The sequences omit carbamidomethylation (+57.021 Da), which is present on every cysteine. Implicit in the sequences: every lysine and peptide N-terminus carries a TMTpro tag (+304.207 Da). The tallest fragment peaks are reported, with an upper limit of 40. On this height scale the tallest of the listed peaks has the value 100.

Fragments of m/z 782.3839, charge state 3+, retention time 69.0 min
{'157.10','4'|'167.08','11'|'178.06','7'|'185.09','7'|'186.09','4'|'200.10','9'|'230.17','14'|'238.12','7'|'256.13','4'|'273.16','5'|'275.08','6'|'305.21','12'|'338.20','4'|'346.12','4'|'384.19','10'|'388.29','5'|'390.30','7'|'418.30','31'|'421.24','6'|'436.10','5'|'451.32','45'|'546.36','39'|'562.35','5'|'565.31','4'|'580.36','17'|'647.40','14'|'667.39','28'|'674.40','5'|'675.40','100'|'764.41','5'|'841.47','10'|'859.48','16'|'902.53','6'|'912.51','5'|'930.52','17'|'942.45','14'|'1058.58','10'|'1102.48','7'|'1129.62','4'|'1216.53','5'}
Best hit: LQEPSAQANCCDSEK
Assignment confidence: 99%
PTMs: only the fixed ones | Monoisotopic mass: 2344.1284 Da | Error: +0.6 ppm | Bonds covered: 12 of 14 | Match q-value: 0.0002 | Neutral mass: 2344.130 Da
Ion assignments: 157.10 -> PS-CO internal | 167.08 -> PS-H2O internal | 185.09 -> PS internal | 186.09 -> AN internal | 200.10 -> AQ internal | 238.12 -> PSA-H2O internal | 256.13 -> PSA internal | 275.08 -> NC internal | 305.21 -> cleaved tag | 346.12 -> ANC internal | 384.19 -> PSAQ internal | 390.30 -> a(1) | 418.30 -> b(1) | 436.10 -> CCD internal | 451.32 -> y(1) | 546.36 -> b(2) | 562.35 -> y(2)-H2O | 580.36 -> y(2) | 647.40 -> a(3) | 667.39 -> y(3) | 675.40 -> b(3) | 764.41 -> y(4)-H2O | 841.47 -> b(5)-H2O | 859.48 -> b(5) | 902.53 -> a(6) | 912.51 -> b(6)-H2O | 930.52 -> b(6) | 942.45 -> y(5) | 1058.58 -> b(7) | 1102.48 -> y(6) | 1129.62 -> b(8) | 1216.53 -> y(7)

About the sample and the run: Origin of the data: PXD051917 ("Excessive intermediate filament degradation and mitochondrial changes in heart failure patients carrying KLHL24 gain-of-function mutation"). Organism: Homo sapiens. The digesting enzyme was trypsin. The mass spectrometer used was Orbitrap Exploris 480, with HCD as the fragmentation method.